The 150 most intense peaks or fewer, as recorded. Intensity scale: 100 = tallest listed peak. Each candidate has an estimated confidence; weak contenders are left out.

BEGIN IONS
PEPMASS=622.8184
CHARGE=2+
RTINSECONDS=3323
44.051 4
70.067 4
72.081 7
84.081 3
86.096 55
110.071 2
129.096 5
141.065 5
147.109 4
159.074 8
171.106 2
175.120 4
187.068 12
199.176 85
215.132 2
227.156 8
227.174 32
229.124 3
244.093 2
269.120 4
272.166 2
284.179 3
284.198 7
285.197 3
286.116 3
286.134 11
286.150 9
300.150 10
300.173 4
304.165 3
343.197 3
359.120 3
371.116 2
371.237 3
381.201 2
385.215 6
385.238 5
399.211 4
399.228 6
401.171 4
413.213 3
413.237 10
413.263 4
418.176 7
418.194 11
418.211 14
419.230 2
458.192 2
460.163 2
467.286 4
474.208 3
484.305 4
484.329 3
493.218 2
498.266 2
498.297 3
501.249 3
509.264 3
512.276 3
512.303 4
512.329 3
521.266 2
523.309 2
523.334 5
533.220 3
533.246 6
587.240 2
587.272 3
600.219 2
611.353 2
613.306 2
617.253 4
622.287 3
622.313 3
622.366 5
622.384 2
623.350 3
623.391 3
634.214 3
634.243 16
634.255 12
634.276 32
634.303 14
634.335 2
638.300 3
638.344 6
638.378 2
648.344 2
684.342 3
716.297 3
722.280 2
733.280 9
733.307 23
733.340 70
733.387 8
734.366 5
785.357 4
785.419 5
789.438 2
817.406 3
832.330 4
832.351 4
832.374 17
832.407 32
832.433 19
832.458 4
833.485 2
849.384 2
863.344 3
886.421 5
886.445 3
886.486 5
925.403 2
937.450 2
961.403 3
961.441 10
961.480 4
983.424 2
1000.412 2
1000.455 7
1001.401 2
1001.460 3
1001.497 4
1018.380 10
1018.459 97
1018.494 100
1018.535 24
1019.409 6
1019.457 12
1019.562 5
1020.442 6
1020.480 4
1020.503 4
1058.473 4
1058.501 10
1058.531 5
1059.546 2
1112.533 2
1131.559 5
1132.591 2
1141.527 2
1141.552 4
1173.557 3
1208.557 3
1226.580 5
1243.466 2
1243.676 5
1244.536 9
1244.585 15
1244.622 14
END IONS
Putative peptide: LIGEVVTDNER (0.99)
Intensity explained: 47%
Cleavages seen: 10 of 10
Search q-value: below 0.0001
Source protein: DUF2969 domain-containing protein (Lreu_0473, A5VIR7)
Protein positions: 31-41
Protein's organism: Limosilactobacillus reuteri
Fragment assignments:
* 175.12 = y1
* 304.17 = y2
* 418.21 = y3
* 533.25 = y4
* 634.28 = y5
* 733.34 = y6
* 832.41 = y7
* 961.44 = y8
* 1018.49 = y9
* 1131.56 = y10
* 227.17 = b2
* 284.20 = b3
* 413.24 = b4
* 512.30 = b5
* 611.35 = b6
* 286.15 = y2-H2O
* 401.17 = y3-NH3
* 617.25 = y5-NH3
* 716.30 = y6-NH3
* 1000.46 = y9-H2O
* 199.18 = a2
* 385.24 = a4
* 484.31 = a5
* 159.07 = int GE-CO
* 187.07 = int GE
* 244.09 = int NE
* 286.13 = int GEV
* 300.15 = int IGE
* 359.12 = int DNE
* 399.23 = int IGEV
* 460.16 = int TDNE
* 72.08 = immonium V
* 86.10 = immonium L/I
* 285.20 = b3 isotope
* 1001.46 = y9-H2O isotope

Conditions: Sample conditions: organism: Lactobacillus reuteri; strain: ATCC 23272; material: cell pellet; time: 60 h growth; medium: MRS broth, anaerobic. Proteolysis: trypsin. Tandem mass spectra were obtained on TripleTOF 5600.